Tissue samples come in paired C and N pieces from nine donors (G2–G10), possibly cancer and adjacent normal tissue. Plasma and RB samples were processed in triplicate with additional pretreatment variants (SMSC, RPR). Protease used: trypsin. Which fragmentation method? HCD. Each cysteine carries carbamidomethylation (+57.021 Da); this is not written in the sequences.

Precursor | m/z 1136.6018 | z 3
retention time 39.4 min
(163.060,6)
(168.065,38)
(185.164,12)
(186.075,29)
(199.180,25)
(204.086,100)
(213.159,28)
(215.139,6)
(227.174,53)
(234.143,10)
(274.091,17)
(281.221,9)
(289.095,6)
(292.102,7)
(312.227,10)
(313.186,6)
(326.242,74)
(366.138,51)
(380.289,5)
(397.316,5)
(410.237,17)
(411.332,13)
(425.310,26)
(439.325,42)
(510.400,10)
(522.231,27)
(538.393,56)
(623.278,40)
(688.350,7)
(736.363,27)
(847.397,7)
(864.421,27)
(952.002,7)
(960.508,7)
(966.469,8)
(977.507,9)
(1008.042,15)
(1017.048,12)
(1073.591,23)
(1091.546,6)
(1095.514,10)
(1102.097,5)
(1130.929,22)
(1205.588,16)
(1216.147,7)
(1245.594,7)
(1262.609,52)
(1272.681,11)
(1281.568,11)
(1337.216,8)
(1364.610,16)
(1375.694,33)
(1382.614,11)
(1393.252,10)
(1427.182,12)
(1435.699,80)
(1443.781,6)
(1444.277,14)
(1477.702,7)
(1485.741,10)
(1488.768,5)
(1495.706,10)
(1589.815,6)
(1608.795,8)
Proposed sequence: LLVLVPPSKPECGIEGETIIGNNIQLTCQSK
Posterior probability: 0.99
Other possibilities: none close
Mods: only the fixed ones
Chemical formula: C148H251N39O48S2
Precursor error: -0.1 ppm
Matched intensity: 70%
Cleavages seen: 16 of 30
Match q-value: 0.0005
Measured neutral mass: 3406.784 Da
Fragment assignments:
| m/z | ion |
|---|---|
| 234.143 | y(2) |
| 522.231 | y(4) |
| 623.278 | y(5) |
| 736.363 | y(6) |
| 864.421 | y(7) |
| 977.507 | y(8) |
| 1091.546 | y(9) |
| 1205.588 | y(10) |
| 1262.609 | y(11) |
| 1375.694 | y(12) |
| 688.350 | y(12)++ |
| 1488.768 | y(13) |
| 1589.815 | y(14) |
| 1435.699 | y(26)++ |
| 227.174 | b(2) |
| 326.242 | b(3) |
| 439.325 | b(4) |
| 538.393 | b(5) |
| 960.508 | b(18)++ |
| 1017.048 | b(19)++ |
| 1073.591 | b(20)++ |
| 1102.097 | b(21)++ |
| 1216.147 | b(23)++ |
| 1272.681 | b(24)++ |
| 1393.252 | b(26)++ |
| 1443.781 | b(27)++ |
| 847.397 | y(7)-NH3 |
| 1245.594 | y(11)-NH3 |
| 1427.182 | y(26)-NH3++ |
| 1008.042 | b(19)-H2O++ |
| 199.180 | a(2) |
| 411.332 | a(4) |
| 510.400 | a(5) |
| 1130.929 | p-NH3+++ |
| 185.164 | LV-CO internal |
| 213.159 | LV internal |
| 215.139 | TI internal |
| 289.095 | CQ internal |
| 312.227 | VLV internal |
| 313.186 | PSK internal |
| 410.237 | PPSK internal |
| 425.310 | LVLV internal |
| 1444.277 | b(27)++ 13C |